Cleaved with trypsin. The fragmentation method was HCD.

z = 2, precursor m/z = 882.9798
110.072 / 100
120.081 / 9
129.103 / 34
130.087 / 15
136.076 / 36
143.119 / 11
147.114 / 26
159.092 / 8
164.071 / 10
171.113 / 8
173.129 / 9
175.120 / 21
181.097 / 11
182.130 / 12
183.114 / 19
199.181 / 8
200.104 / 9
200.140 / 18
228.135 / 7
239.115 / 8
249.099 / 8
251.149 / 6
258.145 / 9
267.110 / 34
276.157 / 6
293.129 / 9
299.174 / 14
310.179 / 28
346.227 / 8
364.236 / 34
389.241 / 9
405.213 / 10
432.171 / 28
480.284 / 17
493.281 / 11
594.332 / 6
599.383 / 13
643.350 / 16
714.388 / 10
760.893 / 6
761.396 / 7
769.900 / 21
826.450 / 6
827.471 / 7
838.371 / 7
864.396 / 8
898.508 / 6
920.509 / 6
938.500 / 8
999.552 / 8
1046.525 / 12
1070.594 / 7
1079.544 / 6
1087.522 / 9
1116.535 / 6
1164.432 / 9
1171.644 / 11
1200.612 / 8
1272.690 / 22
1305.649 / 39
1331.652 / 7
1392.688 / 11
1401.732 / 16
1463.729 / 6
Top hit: LIHETTATALAYGIYK (firm, 99%)
Modifications: none; Molecular formula: C82H129N19O24; Calculated mass: 1763.9458 Da; Error: -0.4 ppm; Intensity explained: 62%; Bond coverage: 14 of 15; Order taken from the database: G13-I14
Fragment assignments:
110.072 / 100 [imm. H]
120.081 / 9 [?]
129.103 / 34 [y1-H2O+]
130.087 / 15 [y1-NH3+]
136.076 / 36 [imm. Y]
143.119 / 11 [int(GI-CO)]
147.114 / 26 [y1+]
159.092 / 8 [?]
164.071 / 10 [?]
171.113 / 8 [int(GI)]
173.129 / 9 [?]
175.120 / 21 [?]
181.097 / 11 [?]
182.130 / 12 [?]
183.114 / 19 [?]
199.181 / 8 [a2+]
200.104 / 9 [?]
200.140 / 18 [?]
228.135 / 7 [?]
239.115 / 8 [int(HE-CO)]
249.099 / 8 [int(HE-H2O)]
251.149 / 6 [int(IH)]
258.145 / 9 [?]
267.110 / 34 [int(HE)]
276.157 / 6 [?]
293.129 / 9 [?]
299.174 / 14 [?]
310.179 / 28 [y2+]
346.227 / 8 [b3-H2O+]
364.236 / 34 [b3+]
389.241 / 9 [?]
405.213 / 10 [int(LAYG)]
432.171 / 28 [?]
480.284 / 17 [y4+]
493.281 / 11 [b4+]
594.332 / 6 [b5+]
599.383 / 13 [?]
643.350 / 16 [y5+]
714.388 / 10 [y6+]
760.893 / 6 [y14-H2O++]
761.396 / 7 [y14-H2O++ isotope]
769.900 / 21 [y14++]
826.450 / 6 [y15++]
827.471 / 7 [y7+]
838.371 / 7 [?]
864.396 / 8 [?]
898.508 / 6 [y8+]
920.509 / 6 [?]
938.500 / 8 [b9+]
999.552 / 8 [y9+]
1046.525 / 12 [?]
1070.594 / 7 [y10+]
1079.544 / 6 [?]
1087.522 / 9 [?]
1116.535 / 6 [?]
1164.432 / 9 [?]
1171.644 / 11 [y11+]
1200.612 / 8 [?]
1272.690 / 22 [y12+]
1305.649 / 39 [?]
1331.652 / 7 [?]
1392.688 / 11 [?]
1401.732 / 16 [y13+]
1463.729 / 6 [?]